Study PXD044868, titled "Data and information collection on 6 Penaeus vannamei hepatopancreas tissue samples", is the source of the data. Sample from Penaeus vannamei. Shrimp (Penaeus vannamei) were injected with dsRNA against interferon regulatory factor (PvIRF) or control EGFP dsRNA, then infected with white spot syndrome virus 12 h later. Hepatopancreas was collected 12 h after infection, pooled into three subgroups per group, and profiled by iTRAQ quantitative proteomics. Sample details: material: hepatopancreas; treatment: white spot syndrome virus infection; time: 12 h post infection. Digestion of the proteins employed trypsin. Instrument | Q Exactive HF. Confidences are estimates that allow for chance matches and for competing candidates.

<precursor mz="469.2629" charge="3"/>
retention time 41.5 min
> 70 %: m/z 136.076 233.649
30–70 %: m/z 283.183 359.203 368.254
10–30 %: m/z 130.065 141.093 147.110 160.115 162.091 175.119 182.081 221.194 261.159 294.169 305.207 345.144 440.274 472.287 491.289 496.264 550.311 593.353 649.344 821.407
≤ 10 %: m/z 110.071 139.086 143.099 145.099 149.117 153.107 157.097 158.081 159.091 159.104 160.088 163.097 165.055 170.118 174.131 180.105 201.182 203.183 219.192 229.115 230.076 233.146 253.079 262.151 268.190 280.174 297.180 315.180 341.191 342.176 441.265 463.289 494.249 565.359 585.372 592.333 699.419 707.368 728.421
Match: [iTRAQ8plex]-WTN[Deamidated]NLLPSR 95%
Modifications: an iTRAQ 8-plex tag on the N-terminus and deamidation on N3
Mass error: +0.0 ppm
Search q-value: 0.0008
From protein: Ribosomal protein S24 (C7M84_020799, A0A423SB40)
Position in protein: 89-97
Neutral mass: 1404.767 Da
Ions assigned: {"y1 +R": 175.119, "y2 +S": 262.151, "y3 +P": 359.203, "y3 2+": 180.105, "y4 +L": 472.287, "y5 +L": 585.372, "y6 +N": 699.419, "b1 +[iTRAQ8plex]-W": 491.289, "b2 +T": 592.333, "b3 +N[Deamidated]": 707.368, "b4 +N": 821.407, "y3-H2O": 341.191, "y3-NH3": 342.176, "immonium W": 159.091}